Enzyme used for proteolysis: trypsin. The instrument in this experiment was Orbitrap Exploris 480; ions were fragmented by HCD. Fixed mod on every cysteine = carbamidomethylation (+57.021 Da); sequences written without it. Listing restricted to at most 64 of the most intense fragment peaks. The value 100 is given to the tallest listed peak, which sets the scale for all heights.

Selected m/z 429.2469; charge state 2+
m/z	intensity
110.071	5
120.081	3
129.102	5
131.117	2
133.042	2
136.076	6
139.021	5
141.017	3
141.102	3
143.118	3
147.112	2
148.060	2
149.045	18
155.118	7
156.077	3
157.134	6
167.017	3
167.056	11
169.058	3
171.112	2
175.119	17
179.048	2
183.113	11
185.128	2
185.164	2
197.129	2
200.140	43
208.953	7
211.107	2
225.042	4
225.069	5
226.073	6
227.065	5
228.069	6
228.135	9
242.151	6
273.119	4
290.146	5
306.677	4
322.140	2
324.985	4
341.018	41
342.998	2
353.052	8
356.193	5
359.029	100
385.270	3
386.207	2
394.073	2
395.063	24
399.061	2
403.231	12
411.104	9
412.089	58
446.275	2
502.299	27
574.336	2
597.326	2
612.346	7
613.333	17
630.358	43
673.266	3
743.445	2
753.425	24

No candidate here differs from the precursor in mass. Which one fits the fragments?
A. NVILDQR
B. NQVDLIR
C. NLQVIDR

It's C: NLQVIDR.

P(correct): 0.99
Peak labels: 200.14 (a2), 630.36 (y5), 502.30 (y4), 175.12 (y1), 613.33 (y5-NH3), 403.23 (y3), 228.14 (b2), 612.35 (y5-H2O), 290.15 (y2), 356.19 (b3), 306.68 (y5-H2O++), 273.12 (y2-NH3), 743.45 (y6), 211.11 (b2-NH3), 386.21 (y3-NH3)